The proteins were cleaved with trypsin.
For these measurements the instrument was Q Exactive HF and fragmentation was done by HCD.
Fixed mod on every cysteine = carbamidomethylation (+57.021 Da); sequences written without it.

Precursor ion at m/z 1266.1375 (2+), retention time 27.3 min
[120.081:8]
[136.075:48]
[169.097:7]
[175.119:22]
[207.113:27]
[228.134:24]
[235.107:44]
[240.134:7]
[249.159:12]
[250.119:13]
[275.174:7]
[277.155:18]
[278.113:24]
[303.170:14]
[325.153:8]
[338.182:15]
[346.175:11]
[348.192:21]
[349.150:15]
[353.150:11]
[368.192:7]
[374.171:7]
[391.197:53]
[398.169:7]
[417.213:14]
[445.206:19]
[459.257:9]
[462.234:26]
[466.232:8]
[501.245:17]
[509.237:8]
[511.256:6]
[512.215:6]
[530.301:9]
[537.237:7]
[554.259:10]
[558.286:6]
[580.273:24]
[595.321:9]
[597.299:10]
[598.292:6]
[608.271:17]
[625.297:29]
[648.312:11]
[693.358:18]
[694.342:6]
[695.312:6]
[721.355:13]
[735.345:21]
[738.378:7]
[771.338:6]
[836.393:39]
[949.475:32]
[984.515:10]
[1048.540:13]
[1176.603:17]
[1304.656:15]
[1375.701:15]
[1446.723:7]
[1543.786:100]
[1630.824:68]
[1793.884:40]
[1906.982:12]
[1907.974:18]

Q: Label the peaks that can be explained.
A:
m/z 1543.79: y13
m/z 1630.82: y14
m/z 391.20: YLN internal
m/z 136.08: immonium Y
m/z 235.11: b2
m/z 1793.88: y15
m/z 836.39: y6
m/z 949.48: y7
m/z 625.30: b5
m/z 207.11: a2
m/z 462.23: b4
m/z 278.11: NY internal
m/z 228.13: LN internal
m/z 175.12: y1
m/z 348.19: b3
m/z 735.35: y5
m/z 445.21: b4-17
m/z 1907.97: y16 isotope
m/z 277.16: YL internal
m/z 1176.60: y9
m/z 501.25: y3
m/z 608.27: b5-17
m/z 338.18: y2
m/z 1375.70: y11
m/z 1304.66: y10
m/z 1048.54: y8
m/z 721.36: b6-17
m/z 250.12: NY-28 internal
m/z 249.16: YL-28 internal
m/z 1906.98: y16
m/z 648.31: y4
m/z 597.30: a5
m/z 554.26: YLNY internal
m/z 595.32: PAAQQV internal
m/z 120.08: immonium F
m/z 738.38: b6
m/z 398.17: SFY internal
m/z 368.19: PAAQ internal
m/z 169.10: PA internal
m/z 1446.72: y12
m/z 240.13: PAA internal

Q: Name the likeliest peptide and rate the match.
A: AYLNYLYSPAAQQVITSFYYR
Confidence: 90%

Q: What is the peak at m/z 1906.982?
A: The peak at m/z 1906.982 is the ion y16, which here means the last 16 residues (LYSPAAQQVITSFYYR), charge 1+.

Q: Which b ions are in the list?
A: b2, b3, b4, b5 and b6.